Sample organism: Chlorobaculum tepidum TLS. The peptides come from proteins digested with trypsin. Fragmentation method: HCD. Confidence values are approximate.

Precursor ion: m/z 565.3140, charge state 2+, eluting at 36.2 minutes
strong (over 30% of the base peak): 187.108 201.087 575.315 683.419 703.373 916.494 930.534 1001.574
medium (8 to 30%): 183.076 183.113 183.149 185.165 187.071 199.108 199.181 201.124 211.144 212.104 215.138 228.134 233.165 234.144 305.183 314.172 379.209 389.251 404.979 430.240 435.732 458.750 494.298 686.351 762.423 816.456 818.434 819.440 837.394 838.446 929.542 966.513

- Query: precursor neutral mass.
  1128.613 Da, where the mass equals 2 times (m/z − 1.00728).

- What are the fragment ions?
  183.076 b2-H2O
201.087 b2
314.172 b3
389.251 y3
575.315 y5
686.351 y6-NH3
703.373 y6
816.456 y7
929.542 y8

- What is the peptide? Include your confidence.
  EALIQADITR (confidence 0.99)

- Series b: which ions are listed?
  b2 and b3.

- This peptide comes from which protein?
  P-II family protein (CT0134, Q8KG34), residues 18 to 27.

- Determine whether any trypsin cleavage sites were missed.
  There are none.